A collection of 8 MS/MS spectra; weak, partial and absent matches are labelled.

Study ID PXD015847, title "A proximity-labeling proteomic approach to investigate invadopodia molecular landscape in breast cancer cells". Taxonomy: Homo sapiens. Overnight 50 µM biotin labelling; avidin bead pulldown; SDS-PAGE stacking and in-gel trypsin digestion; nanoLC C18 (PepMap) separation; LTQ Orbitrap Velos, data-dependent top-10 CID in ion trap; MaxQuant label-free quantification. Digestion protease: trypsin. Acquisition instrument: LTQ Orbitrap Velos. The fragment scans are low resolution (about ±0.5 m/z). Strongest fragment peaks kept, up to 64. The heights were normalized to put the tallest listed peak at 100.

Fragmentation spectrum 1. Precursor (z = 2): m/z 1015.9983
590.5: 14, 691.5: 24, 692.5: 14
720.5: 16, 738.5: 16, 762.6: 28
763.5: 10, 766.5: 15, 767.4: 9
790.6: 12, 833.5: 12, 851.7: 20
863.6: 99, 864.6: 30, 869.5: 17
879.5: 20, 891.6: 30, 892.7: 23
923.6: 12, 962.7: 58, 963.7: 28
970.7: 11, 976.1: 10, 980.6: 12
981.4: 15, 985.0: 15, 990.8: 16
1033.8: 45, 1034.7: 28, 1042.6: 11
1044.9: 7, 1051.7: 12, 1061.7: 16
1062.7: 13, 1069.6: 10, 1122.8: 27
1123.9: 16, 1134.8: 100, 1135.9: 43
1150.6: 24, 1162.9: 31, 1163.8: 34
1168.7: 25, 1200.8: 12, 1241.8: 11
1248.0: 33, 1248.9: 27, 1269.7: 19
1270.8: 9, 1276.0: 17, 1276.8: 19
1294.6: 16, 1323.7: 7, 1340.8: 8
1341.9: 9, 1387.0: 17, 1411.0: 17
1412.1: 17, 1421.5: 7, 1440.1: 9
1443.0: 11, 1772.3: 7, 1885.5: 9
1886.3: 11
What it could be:
* (fo)-GEFTGTYITAVTATSNEIK: 30%
* GEFTGT(fo)YITAVTATSNEIK: 25%
* GEFT(fo)GTYITAVTATSNEIK: 25%
* GEFTGTYIT(fo)AVTATSNEIK: 5%
* another sequence or form: 15%
Species: Gallus gallus
Precursor neutral mass: 2029.982 Da
Ion assignments, assuming the first:
y5 590.5
y6 +T 691.5
y7 +A 762.6
y8 +T 863.6
y9 +V 962.7
y10 +A 1033.8
y11 +T 1134.8
y12 +I 1248.0
y13 +Y 1411.0
b10 1069.6
b11 +V 1168.7
b12 +T 1269.7
b13 +A 1340.8
b7-H2O 766.5
b8-H2O 879.5
b9-H2O 980.6
b10-H2O 1051.7
b11-H2O 1150.6
b13-NH3 1323.7
a8 869.5
a12 1241.8
y6 M+1 692.5
y7 M+1 763.5
b7-H2O M+1 767.4
y8 M+1 864.6
y9 M+1 963.7
y10 M+1 1034.7
y11 M+1 1135.9
y12 M+1 1248.9
b12 M+1 1270.8
y13 M+1 1412.1

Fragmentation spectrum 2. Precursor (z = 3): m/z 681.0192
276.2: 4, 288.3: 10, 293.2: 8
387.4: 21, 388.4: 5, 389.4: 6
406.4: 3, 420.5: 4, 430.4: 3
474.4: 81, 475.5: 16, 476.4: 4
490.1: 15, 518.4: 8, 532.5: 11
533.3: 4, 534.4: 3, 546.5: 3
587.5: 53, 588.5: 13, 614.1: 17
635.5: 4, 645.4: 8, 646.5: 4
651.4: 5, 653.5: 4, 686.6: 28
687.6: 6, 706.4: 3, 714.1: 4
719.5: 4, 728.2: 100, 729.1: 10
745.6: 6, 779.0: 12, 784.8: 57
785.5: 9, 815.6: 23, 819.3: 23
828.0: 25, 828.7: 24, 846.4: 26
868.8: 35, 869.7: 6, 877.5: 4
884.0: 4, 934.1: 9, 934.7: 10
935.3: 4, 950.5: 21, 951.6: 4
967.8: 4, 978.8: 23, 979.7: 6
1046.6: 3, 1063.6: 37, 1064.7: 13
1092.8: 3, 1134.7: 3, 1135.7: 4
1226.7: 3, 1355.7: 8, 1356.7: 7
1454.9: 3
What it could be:
* FQLTD(cam)C(cam)QIYEVLSVIR: 65%
* (cam)-FQLTDC(cam)QIYEVLSVIR: 5%
* another sequence or form: 30%
Precursor neutral mass: 2040.036 Da
Ion assignments, assuming the first:
y2 +IR 288.3
y3 +V 387.4
y4 +S 474.4
y5 +L 587.5
y6 +V 686.6
y7 +E 815.6
y8 +Y 978.8
y8++ 490.1
y9++ +I 546.5
b2 +FQ 276.2
b3 +L 389.4
b7 950.5
b8 +I 1063.6
b8++ 532.5
b9 +Y 1226.7
b9++ 614.1
b10 +E 1355.7
b11++ +V 728.2
b12++ +L 784.8
b13++ +S 828.0
b14++ +V 877.5
b15++ +I 934.1
b5-NH3 645.4
b8-NH3 1046.6
b13-H2O++ 819.3
b14-H2O++ 868.8
y3 M+1 388.4
y4 M+1 475.5
y5 M+1 588.5
b5-NH3 M+1 646.5
y6 M+1 687.6
b7 M+1 951.6
y8 M+1 979.7
b8 M+1 1064.7
b10 M+1 1356.7

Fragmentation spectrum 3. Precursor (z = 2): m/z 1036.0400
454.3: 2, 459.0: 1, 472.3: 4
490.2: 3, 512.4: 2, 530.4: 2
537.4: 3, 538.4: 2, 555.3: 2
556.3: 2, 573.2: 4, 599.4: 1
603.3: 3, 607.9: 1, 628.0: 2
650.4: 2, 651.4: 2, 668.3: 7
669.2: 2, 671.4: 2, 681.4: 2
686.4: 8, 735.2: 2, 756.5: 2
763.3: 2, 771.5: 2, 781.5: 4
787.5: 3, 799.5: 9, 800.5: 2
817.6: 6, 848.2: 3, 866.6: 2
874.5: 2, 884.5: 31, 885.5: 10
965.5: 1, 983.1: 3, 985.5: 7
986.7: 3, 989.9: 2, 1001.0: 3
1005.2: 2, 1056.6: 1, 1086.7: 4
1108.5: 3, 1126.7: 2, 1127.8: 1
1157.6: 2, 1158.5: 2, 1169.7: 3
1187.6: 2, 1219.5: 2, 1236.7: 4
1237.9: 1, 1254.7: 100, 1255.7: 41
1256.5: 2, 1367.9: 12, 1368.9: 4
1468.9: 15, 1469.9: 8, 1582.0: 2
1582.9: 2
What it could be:
* SSSDLITLPATTPPC(cam)PTK(cam)K: 65%
* SSSDLITLPATTPPC(cam)PTKK(cam): 5%
* another sequence or form: 30%
Precursor neutral mass: 2070.065 Da
Ion assignments, assuming the first:
y6 787.5
y7 +P 884.5
y10 +ATT 1157.6
y11 +P 1254.7
y11++ 628.0
y12 +L 1367.9
y13 +T 1468.9
y14 +I 1582.0
y15++ +L 848.2
b5 490.2
b6 +I 603.3
b8 +TL 817.6
y4-H2O 512.4
y7-H2O 866.6
y11-H2O 1236.7
b5-H2O 472.3
b7-H2O 686.4
b8-H2O 799.5
b12-H2O 1169.7
b8-H2O M+1 800.5
y7 M+1 885.5
y10 M+1 1158.5
y11-H2O M+1 1237.9
y11 M+1 1255.7
y12 M+1 1368.9
y13 M+1 1469.9
y14 M+1 1582.9

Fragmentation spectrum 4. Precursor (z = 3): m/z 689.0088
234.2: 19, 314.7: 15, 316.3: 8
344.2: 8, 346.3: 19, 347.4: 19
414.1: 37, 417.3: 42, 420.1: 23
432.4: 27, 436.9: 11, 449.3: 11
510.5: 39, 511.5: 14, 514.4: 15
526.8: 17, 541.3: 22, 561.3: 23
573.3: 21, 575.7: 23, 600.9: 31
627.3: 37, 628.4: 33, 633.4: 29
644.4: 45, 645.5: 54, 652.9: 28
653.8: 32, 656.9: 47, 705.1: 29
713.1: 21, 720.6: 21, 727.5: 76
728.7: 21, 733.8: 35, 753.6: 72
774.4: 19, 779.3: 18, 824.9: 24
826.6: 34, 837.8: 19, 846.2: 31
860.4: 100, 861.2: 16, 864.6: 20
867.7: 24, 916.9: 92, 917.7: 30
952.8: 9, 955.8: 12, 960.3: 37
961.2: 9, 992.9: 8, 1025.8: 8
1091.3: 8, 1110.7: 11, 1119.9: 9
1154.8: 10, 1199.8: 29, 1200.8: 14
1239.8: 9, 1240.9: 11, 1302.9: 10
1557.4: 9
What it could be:
* (ac)-VFGAPNVVEDEIDQYLSK: 90%
Chemical formula: C93H141N21O32
Mass error: -0.3 ppm
Species: Homo sapiens
Precursor neutral mass: 2064.005 Da
Ion assignments:
y2 +SK 234.2
y3 +L 347.4
y4 +Y 510.5
y6 +DQ 753.6
y9 +DEI 1110.7
y10 +E 1239.8
y14++ 824.9
b3 +(ac)-VFG 346.3
b4 +A 417.3
b5 +P 514.4
b7 +NV 727.5
b8 +V 826.6
b11 +EDE 1199.8
b12++ +I 656.9
b16++ 916.9
b17++ +S 960.3
y4 M+1 511.5
b7 M+1 728.7
b11 M+1 1200.8

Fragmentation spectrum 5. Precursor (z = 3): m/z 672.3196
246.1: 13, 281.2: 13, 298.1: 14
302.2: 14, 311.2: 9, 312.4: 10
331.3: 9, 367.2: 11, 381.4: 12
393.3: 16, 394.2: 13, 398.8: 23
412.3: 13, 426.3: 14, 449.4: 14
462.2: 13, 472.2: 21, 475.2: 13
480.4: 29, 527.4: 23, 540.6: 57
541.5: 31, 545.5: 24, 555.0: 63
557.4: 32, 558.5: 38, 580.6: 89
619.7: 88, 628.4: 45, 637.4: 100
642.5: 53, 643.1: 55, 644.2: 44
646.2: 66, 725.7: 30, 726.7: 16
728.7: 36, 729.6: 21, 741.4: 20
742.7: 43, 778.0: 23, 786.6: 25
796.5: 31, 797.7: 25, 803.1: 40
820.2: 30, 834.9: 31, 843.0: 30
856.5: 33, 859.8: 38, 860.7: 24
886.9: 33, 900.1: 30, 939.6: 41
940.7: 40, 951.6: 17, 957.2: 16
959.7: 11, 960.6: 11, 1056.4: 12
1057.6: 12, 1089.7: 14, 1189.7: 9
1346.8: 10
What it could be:
* HC(cam)IMQAN(deam)AEYHQSILAK: 90%
* HC(cam)IMQ(deam)ANAEYHQSILAK: 5%
Chemical formula: C86H135N25O27S2
Mass error: -1.5 ppm
Species: Homo sapiens
Precursor neutral mass: 2013.937 Da
Ion assignments, assuming the first:
y3 +LAK 331.3
y7 796.5
y7++ 398.8
y8 +Y 959.7
y8++ 480.4
y10++ +AE 580.6
y12+++ +AN(deam) 449.4
y14++ +MQ 803.1
y15++ +I 859.8
y16++ +C(cam) 939.6
b2 +HC(cam) 298.1
b6 741.4
b7 +N(deam) 856.5
b9 +AE 1056.4
b12++ +YHQ 742.7
b13++ +S 786.6
b14++ +I 843.0
y4-H2O 426.3

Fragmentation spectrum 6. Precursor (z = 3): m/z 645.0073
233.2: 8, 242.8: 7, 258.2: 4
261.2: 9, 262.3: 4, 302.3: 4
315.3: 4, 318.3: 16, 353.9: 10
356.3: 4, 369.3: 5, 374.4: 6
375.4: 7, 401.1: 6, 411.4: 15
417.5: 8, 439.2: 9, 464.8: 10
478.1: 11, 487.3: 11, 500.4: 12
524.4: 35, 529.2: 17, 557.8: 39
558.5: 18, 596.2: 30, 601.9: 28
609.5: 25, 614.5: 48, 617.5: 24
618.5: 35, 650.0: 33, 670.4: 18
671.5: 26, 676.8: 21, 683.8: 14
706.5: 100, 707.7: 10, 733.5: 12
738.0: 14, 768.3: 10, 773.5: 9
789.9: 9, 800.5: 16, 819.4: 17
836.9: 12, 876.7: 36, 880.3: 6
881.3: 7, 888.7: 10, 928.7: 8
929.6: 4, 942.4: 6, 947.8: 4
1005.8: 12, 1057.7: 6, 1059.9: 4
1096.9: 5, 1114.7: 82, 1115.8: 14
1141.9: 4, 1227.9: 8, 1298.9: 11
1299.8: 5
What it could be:
* (+26)-AALELFEQEGLAPYLSR: 85%
* another sequence or form: 15%
Mass error: +0.4 ppm
Species: Escherichia coli
Precursor neutral mass: 1932.000 Da
Ion assignments:
y3 +LSR 375.4
y5++ +PY 318.3
y6 +A 706.5
y6++ 353.9
y8 +GL 876.7
y8++ 439.2
y9 +E 1005.8
b4 411.4
b5 +L 524.4
b6 +F 671.5
b7 +E 800.5
b8 +Q 928.7
b8++ 464.8
b9 +E 1057.7
b10 +G 1114.7
b10++ 557.8
b11 +L 1227.9
b11++ 614.5
b12 +A 1298.9
b12++ 650.0
b15++ +PYL 836.9
b16++ +S 880.3
y5-H2O 617.5
b8 M+1 929.6
b10 M+1 1115.8
b12 M+1 1299.8

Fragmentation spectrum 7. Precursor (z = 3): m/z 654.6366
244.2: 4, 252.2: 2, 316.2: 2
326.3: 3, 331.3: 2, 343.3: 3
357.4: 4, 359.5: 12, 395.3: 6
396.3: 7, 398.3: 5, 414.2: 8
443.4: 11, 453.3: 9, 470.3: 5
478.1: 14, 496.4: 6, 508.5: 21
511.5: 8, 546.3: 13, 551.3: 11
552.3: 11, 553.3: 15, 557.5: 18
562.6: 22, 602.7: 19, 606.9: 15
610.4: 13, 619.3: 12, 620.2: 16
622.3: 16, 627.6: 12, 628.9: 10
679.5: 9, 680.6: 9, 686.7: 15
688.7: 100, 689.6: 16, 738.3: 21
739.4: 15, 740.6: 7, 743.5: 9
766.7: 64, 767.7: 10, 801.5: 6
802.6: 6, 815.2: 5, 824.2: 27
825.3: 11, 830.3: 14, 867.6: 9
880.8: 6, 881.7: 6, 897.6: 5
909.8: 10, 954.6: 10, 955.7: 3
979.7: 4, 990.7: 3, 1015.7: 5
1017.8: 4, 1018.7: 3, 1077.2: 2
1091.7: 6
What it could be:
* GSGNNGVGN(deam)IHSGAWGHPSR: 50%
* GSGNN(deam)GVGNIHSGAWGHPSR: 40%
Species: Homo sapiens
Precursor neutral mass: 1960.888 Da
Ion assignments, assuming the first:
y3 +PSR 359.5
y5 +GH 553.3
y8 +GAW 867.6
y9 +S 954.6
y10 +H 1091.7
y10++ 546.3
y13++ +GN(deam)I 688.7
y14++ +V 738.3
y15++ +G 766.7
y16++ +N 824.2
y18++ +GN 909.8
y18+++ 606.9
b4 316.2
b17++ 802.6
y9 M+1 955.7

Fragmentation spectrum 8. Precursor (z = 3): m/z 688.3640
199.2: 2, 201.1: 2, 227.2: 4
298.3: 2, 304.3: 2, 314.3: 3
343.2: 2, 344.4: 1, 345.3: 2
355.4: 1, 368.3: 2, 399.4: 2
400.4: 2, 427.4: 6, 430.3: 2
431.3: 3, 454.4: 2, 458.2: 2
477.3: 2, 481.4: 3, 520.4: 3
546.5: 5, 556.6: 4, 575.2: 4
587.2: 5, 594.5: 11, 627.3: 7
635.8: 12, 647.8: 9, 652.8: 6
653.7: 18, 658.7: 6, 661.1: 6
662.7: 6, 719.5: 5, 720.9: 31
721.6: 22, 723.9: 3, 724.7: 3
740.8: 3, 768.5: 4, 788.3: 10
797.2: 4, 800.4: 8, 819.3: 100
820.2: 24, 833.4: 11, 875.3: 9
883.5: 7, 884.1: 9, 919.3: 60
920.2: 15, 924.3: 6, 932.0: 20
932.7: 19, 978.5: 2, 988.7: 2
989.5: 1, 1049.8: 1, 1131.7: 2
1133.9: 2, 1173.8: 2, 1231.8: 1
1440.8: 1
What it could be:
* LLAEPVPGIK(cam)AEPDESNAR: 15%
* LLAEPVPGIKAE(cam)PDESNAR: 15%
* another sequence or form: 70%
Precursor neutral mass: 2062.070 Da
Ion assignments, assuming the first:
y7 788.3
y13 1440.8
y13++ 720.9
y15++ +PV 819.3
y15+++ 546.5
y16++ +E 883.5
y17++ +A 919.3
b2 +LL 227.2
b3 +A 298.3
b4 +E 427.4
y4-NH3 430.3